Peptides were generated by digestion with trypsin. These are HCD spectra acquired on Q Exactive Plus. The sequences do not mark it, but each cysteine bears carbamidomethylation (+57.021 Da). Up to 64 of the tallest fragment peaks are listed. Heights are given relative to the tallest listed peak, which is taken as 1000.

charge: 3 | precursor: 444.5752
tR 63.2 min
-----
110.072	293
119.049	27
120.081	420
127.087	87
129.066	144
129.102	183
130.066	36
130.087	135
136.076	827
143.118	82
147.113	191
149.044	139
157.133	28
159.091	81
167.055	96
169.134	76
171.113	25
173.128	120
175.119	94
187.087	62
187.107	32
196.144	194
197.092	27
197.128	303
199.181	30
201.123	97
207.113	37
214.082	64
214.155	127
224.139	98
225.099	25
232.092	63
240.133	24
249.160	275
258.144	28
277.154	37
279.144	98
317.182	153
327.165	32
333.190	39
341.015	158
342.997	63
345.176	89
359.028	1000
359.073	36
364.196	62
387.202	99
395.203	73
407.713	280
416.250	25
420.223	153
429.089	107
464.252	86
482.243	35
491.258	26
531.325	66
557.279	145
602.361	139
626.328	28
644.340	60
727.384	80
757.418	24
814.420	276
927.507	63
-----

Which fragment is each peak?
147.11 -> y1, 333.19 -> y2, 420.22 -> y3, 557.28 -> y4, 279.14 -> y4(2+), 727.38 -> y6, 364.20 -> y6(2+), 814.42 -> y7, 407.71 -> y7(2+), 927.51 -> y8, 464.25 -> y8(2+), 129.10 -> y1-H2O, 130.09 -> y1-NH3, 224.14 -> b2-H2O, 387.20 -> b3-H2O, 644.34 -> b6-H2O, 757.42 -> b7-H2O, 491.26 -> b9-H2O(2+), 214.16 -> a2, 143.12 -> internal GL-CO, 171.11 -> internal GL, 173.13 -> internal LS-CO, 201.12 -> internal LS, 225.10 -> internal HS, 240.13 -> internal LSG-H2O, 249.16 -> internal IY-CO, 258.14 -> internal LSG, 277.15 -> internal IY, 395.20 -> internal SGLH, 110.07 -> imm. H, 136.08 -> imm. Y, 159.09 -> imm. W

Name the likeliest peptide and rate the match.
  QIYLSGLHSWK | very high, 99%